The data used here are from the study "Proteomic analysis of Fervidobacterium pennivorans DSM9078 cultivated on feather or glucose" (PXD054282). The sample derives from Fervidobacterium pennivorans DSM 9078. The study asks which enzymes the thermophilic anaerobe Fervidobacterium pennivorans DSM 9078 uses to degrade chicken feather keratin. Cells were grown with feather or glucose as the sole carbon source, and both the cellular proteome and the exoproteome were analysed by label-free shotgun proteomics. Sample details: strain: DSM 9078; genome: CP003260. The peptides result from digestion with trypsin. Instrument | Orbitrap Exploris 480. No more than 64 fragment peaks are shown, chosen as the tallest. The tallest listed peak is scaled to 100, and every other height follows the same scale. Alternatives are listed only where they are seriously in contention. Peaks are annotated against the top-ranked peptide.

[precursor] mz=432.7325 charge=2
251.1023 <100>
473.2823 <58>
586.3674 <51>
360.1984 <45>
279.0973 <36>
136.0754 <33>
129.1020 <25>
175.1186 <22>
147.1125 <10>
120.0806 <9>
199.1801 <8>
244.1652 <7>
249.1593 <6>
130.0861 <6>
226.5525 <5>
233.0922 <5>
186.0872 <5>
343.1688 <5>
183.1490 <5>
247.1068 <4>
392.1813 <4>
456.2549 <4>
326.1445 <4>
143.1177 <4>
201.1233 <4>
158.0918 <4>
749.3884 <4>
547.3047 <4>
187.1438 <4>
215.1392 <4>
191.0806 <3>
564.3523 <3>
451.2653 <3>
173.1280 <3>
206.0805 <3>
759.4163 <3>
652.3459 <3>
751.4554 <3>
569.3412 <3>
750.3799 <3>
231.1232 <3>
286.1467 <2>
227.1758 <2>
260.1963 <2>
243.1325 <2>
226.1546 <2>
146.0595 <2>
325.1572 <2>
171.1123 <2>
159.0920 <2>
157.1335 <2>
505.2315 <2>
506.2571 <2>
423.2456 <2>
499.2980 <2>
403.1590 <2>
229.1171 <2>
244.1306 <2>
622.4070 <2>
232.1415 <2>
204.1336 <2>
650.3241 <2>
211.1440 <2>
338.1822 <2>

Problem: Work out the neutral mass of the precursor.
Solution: The calculation (m/z − 1.00728) × 2 returns 863.450 Da.

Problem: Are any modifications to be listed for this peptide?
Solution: Negative.

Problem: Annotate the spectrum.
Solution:
- immonium Y, 136.08
- internal IG-CO, 143.12
- y1-NH3, 158.09
- internal IG, 171.11
- y1, 175.12
- internal GQ, 186.09
- internal LI-CO, 199.18
- internal LI, 227.18
- a2, 251.10
- b2, 279.10
- y3-NH3, 343.17
- y3, 360.20
- b3, 392.18
- y4-NH3, 456.25
- y4, 473.28
- y5-NH3, 569.34
- y5, 586.37

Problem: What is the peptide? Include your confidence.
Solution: DYLIGQR - highly likely

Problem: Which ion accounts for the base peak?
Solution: At m/z 251.1023 the ion is a2, which denotes the first 2 residues (DY), charge 1+, minus CO.

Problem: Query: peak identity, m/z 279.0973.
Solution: The peak at m/z 279.0973 is the ion b2, which here means the first 2 residues (DY), charge 1+.

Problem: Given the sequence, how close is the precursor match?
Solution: The m/z should be 432.7323 in theory, so the error is +0.4 ppm.

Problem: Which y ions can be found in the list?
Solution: y1, y3, y4 and y5.